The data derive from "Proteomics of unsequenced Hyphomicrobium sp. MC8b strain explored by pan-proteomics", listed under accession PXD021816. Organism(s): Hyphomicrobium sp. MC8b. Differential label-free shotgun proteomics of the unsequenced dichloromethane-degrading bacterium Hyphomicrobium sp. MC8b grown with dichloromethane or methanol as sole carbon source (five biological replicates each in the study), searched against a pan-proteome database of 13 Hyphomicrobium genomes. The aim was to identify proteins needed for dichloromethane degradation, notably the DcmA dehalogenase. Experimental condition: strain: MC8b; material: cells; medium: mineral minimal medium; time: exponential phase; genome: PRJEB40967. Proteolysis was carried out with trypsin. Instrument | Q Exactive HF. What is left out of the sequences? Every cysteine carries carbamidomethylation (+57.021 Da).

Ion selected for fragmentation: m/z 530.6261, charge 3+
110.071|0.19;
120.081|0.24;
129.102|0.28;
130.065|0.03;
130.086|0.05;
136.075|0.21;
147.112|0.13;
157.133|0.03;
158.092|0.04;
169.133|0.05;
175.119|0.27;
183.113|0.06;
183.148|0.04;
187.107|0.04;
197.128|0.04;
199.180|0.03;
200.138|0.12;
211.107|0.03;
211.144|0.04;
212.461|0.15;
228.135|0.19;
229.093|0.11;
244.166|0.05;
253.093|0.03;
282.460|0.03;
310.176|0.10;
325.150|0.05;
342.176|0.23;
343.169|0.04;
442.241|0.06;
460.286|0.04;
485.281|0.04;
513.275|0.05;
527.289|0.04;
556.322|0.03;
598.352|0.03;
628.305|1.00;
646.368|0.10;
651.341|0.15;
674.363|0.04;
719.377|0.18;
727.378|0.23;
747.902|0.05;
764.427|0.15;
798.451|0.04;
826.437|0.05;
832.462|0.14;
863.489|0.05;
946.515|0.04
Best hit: RDAVADVVLNNLYK, 0.99
Modifications: none
Elemental formula: C70H116N20O22
Mass error: -0.5 ppm
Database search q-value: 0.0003
Observed mass: 1588.856 Da
Order taken from the database: R1-A3, N11-L12
Labelled peaks: 147.112 y1; 310.176 y2; 651.341 y5; 764.427 y6; 863.489 y7; 343.169 b3; 442.241 b4; 513.275 b5; 628.305 b6; 727.378 b7; 826.437 b8; 527.289 b10++; 129.102 y1-H2O; 130.086 y1-NH3; 485.281 a5; 200.138 internal-LN-CO; 228.135 internal-LN; 229.093 internal-NN; 342.176 internal-LNN; 136.075 Y immonium